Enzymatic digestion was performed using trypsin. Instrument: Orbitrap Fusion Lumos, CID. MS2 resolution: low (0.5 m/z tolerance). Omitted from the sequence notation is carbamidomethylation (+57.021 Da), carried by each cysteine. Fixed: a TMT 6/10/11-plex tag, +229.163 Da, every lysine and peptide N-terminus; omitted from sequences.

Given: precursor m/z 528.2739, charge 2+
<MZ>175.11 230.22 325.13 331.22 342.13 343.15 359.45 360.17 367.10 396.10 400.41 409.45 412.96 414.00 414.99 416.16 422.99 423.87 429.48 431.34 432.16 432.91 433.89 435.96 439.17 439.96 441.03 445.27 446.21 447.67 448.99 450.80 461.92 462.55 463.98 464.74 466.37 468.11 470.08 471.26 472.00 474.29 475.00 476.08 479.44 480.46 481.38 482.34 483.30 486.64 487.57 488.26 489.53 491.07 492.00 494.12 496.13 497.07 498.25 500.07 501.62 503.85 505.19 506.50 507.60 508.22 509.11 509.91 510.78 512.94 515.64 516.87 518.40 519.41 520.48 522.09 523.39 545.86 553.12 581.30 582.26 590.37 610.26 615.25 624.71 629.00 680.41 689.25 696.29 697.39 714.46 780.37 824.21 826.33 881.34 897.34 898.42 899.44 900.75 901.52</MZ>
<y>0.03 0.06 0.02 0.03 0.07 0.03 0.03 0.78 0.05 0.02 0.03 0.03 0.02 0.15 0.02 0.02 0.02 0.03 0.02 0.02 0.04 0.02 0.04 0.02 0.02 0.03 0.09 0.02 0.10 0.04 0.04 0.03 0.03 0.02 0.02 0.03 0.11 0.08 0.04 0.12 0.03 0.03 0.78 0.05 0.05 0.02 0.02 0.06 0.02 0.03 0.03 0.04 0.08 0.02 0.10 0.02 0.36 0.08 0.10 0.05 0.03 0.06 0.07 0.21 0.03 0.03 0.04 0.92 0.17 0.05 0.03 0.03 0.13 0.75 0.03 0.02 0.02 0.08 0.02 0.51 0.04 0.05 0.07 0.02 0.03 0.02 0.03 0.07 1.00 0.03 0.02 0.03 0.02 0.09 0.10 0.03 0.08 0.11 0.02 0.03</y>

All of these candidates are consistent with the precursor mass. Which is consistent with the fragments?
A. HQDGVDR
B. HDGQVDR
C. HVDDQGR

Select C (HVDDQGR).

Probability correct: 95%
Annotation: {"y1": 175.11, "y3-18": 342.13, "y3": 360.17, "b1": 367.10, "b2": 466.37, "y4": 475.00, "y4+i": 476.08, "prec-18(2+)": 519.41, "b3": 581.30, "b3+i": 582.26, "y6": 689.25, "b4": 696.29, "b4+i": 697.39, "b6": 881.34}